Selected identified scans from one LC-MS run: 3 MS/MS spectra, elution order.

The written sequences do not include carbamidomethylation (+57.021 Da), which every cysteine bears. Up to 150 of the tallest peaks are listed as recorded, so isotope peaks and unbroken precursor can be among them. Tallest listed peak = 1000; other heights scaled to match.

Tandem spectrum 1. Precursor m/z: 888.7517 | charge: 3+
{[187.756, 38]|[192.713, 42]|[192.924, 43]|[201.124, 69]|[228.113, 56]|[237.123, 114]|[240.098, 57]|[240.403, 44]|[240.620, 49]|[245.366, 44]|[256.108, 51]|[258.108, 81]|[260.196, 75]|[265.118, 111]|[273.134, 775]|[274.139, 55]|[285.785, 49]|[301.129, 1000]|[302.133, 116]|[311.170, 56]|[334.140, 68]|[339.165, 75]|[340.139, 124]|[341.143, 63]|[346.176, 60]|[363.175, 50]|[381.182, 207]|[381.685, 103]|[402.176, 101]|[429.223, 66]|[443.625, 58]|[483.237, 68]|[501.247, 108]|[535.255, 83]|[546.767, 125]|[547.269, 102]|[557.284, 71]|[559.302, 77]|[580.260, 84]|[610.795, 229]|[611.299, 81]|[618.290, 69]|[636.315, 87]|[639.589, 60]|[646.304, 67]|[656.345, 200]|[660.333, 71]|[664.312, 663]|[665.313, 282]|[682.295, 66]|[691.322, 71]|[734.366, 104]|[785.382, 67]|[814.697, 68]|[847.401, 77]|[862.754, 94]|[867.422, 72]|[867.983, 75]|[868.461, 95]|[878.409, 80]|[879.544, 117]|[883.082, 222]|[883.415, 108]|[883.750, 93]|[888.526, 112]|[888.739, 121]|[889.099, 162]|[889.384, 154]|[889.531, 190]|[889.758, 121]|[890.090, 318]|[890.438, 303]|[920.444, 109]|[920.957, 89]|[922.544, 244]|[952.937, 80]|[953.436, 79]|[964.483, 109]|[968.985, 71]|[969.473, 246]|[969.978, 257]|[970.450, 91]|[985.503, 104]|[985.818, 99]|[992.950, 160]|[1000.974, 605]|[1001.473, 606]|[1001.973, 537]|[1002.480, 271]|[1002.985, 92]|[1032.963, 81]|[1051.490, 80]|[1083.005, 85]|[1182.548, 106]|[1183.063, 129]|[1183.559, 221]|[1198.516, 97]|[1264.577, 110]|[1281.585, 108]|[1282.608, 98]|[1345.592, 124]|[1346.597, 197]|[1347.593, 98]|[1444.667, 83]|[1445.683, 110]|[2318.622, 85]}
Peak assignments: 260.196 = y2; 535.255 = y4; 682.295 = y5; 1198.516 = y9; 1345.592 = y10; 1444.667 = y11; 1000.974 = y16^2+; 1182.548 = y19^2+; 301.129 = b2; 402.176 = b3; 501.247 = b4; 664.312 = b5; 381.182 = b6^2+; 546.767 = b9^2+; 610.795 = b10^2+; 660.333 = b11^2+; 618.290 = y5-CH4SO; 847.401 = y7-CH4SO; 1281.585 = y10-CH4SO; 483.237 = b4-H2O; 646.304 = b5-H2O; 273.134 = a2; 636.315 = a5; 867.422 = parent-CH4SO^3+; 883.082 = parent-NH3^3+; 201.124 = internal TV; 237.123 = internal YT-CO; 265.118 = internal YT; 363.175 = internal PHQ; 429.223 = internal PPPH; 557.284 = internal PPPHQ; 559.302 = internal PPHQV; 274.139 = a2 13C; 302.133 = b2 13C; 381.685 = b6^2+ 13C; 547.269 = b9^2+ 13C; 611.299 = b10^2+ 13C; 665.313 = b5 13C; 883.415 = parent-NH3^3+ 13C; 883.750 = parent-NH3^3+ 13C2; 1001.473 = y16^2+ 13C; 1001.973 = y16^2+ 13C2; 1002.480 = y16^2+ 13C3; 1346.597 = y10 13C; 1347.593 = y10 13C2
Assignment: HYTVYPPPHQVFTWTQM(+15.99)CDIK, 0.99
Modifications: oxidation on M17 | Explained intensity: 57%

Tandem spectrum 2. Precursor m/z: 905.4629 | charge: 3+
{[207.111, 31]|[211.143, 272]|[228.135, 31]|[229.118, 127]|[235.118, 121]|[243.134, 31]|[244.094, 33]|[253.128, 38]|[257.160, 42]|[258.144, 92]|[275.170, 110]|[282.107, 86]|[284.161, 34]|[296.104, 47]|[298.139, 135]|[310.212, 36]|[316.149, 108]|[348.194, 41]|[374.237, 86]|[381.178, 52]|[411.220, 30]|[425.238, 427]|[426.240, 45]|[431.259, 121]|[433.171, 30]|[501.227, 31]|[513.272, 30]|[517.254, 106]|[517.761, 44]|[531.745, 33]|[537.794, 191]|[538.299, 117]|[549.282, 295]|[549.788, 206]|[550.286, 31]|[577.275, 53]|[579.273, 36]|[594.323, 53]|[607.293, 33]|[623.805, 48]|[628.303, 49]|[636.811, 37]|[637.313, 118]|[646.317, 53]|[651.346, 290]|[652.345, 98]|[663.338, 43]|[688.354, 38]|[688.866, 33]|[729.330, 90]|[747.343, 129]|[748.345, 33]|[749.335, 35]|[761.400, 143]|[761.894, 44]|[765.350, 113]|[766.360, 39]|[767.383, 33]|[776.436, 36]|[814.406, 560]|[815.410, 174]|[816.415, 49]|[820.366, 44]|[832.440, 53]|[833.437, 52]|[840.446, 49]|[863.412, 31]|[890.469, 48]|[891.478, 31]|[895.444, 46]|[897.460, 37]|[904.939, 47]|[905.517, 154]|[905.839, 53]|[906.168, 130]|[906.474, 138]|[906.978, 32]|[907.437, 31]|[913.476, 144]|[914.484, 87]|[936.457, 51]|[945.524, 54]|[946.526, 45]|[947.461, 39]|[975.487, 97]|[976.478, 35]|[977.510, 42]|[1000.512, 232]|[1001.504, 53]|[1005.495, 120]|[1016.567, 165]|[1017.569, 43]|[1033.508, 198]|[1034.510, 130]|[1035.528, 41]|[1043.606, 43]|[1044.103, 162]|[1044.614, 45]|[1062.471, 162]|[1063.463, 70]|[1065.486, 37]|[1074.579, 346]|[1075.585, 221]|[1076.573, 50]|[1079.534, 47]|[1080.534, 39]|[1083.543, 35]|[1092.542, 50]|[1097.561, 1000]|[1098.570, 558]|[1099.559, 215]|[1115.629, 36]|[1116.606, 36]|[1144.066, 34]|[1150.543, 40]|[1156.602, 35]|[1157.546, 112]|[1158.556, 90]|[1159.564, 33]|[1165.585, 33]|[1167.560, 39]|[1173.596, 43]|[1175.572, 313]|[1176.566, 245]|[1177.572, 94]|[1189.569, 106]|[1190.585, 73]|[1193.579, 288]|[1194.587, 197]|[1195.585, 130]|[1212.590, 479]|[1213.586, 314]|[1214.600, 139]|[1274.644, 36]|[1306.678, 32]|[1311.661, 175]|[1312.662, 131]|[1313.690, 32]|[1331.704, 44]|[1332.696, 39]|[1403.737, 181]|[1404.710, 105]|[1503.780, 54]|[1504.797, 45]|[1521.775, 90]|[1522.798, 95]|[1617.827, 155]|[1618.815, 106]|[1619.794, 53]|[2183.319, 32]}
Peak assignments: 275.170 = y2; 374.237 = y3; 431.259 = y4; 594.323 = y5; 651.346 = y6; 814.406 = y7; 913.476 = y8; 1000.512 = y9; 1097.561 = y10; 549.282 = y10^2+; 1212.590 = y11; 1311.661 = y12; 1521.775 = y14; 761.400 = y14^2+; 229.118 = b2; 316.149 = b3; 663.338 = b6; 776.436 = b7; 890.469 = b8; 1005.495 = b9; 1092.542 = b10; 1193.579 = b11; 1403.737 = b13; 1617.827 = b15; 257.160 = y2-H2O; 258.144 = y2-NH3; 1079.534 = y10-H2O; 1503.780 = y14-H2O; 298.139 = b3-H2O; 411.220 = b4-H2O; 1175.572 = b11-H2O; 636.811 = b12-H2O^2+; 637.313 = b12-NH3^2+; 1165.585 = a11; 211.143 = internal IP; 228.135 = internal LN; 235.118 = internal PH; 284.161 = internal PSV; 310.212 = internal PLV; 425.238 = internal PLVD; 577.275 = internal PHLNN(+0.98); 426.240 = internal PLVD 13C; 549.788 = y10^2+ 13C; 550.286 = y10^2+ 13C2; 652.345 = y6 13C; 815.410 = y7 13C; 816.415 = y7 13C2; 891.478 = b8 13C; 914.484 = y8 13C; 1080.534 = y10-H2O 13C; 1098.570 = y10 13C; 1176.566 = b11-H2O 13C; 1177.572 = b11-H2O 13C2; 1194.587 = b11 13C; 1195.585 = b11 13C2; 1213.586 = y11 13C; 1214.600 = y11 13C2; 1312.662 = y12 13C
Assignment: IDSIPHLNN(+0.98)STPLVDPSVYGYGVQK, 0.95
Modifications: deamidation on N9 | Explained intensity: 60%

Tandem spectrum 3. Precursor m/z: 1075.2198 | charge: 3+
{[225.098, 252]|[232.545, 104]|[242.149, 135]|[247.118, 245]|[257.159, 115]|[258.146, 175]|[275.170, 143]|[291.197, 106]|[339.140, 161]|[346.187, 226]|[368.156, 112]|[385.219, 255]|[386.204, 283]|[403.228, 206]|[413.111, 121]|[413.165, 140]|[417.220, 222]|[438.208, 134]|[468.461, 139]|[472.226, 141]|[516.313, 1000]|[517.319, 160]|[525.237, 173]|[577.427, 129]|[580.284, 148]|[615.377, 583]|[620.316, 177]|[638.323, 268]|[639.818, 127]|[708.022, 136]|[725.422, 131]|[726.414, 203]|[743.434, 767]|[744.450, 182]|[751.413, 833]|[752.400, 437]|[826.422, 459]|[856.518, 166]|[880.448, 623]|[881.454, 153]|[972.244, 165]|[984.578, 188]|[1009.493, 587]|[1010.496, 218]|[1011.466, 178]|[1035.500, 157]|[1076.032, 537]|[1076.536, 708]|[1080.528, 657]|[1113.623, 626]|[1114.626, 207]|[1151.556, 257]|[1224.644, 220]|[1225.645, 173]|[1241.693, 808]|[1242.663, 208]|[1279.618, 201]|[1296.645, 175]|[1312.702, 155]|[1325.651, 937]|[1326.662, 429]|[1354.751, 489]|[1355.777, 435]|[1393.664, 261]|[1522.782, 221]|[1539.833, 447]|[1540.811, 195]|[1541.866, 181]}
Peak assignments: 275.170 = y2; 403.228 = y3; 516.313 = y4; 615.377 = y5; 743.434 = y6; 856.518 = y7; 984.578 = y8; 1113.623 = y9; 1241.693 = y10; 1354.751 = y11; 1539.833 = y13; 225.098 = b2; 339.140 = b3; 438.208 = b4; 525.237 = b5; 638.323 = b6; 751.413 = b7; 880.448 = b8; 1009.493 = b9; 1080.528 = b10; 1151.556 = b11; 1279.618 = b12; 1393.664 = b13; 257.159 = y2-H2O; 258.146 = y2-NH3; 385.219 = y3-H2O; 386.204 = y3-NH3; 726.414 = y6-NH3; 1224.644 = y10-NH3; 620.316 = b6-H2O; 242.149 = internal QI; 517.319 = y4 13C; 881.454 = b8 13C; 1010.496 = b9 13C; 1114.626 = y9 13C; 1225.645 = y10-NH3 13C
Assignment: SHNVSLIEEAAQNYQGQIQEQIQVLQQK, 0.99
Modifications: none | Explained intensity: 61%

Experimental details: The sample originates from Homo sapiens. Sample conditions: strain: LoVo. enzyme=trypsin. Fragmentation method: HCD.